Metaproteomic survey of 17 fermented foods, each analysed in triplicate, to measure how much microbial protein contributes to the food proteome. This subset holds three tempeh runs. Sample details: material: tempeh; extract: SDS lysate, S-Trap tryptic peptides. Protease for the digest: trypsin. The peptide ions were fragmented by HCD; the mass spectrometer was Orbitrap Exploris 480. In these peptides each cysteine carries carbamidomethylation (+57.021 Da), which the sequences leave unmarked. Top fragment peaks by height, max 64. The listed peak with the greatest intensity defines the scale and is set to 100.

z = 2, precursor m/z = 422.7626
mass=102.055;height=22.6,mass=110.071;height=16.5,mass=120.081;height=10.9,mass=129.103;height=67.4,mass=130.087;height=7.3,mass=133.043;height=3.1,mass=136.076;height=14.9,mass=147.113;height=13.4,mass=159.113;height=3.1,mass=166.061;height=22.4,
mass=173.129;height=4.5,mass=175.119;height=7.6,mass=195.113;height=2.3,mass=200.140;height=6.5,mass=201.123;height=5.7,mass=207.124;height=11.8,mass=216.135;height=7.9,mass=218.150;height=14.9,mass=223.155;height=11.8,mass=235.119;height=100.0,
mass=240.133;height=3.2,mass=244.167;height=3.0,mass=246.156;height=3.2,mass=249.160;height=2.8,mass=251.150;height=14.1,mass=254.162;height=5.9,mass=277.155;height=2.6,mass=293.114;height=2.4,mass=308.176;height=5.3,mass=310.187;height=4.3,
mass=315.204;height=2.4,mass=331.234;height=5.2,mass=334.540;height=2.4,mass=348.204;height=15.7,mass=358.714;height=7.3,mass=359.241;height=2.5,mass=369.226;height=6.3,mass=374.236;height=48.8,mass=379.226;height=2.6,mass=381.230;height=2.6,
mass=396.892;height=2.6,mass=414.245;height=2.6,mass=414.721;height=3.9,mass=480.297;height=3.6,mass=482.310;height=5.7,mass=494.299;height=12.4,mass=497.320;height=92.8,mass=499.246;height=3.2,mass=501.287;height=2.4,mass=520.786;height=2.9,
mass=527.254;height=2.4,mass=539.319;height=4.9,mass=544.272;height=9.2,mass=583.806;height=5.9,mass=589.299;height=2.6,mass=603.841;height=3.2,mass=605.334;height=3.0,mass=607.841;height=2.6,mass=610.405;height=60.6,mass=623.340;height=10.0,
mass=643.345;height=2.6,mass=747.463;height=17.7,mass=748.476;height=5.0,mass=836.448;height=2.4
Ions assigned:
y1 +K: 147.113
y2 +P: 244.167
y4 +PR: 497.320
y5 +I: 610.405
y6 +H: 747.463
y6^2+: 374.236
b2 +PH: 235.119
b3 +I: 348.204
y1-H2O: 129.103
y1-NH3: 130.087
y4-NH3: 480.297
a2: 207.124
precursor-NH3^2+: 414.245
internal-HI-CO: 223.155
internal-HI: 251.150
internal-PR: 254.162
imm H: 110.071
Hits:
* PHIPRPK: high
Mods: none; Explained intensity: 65%; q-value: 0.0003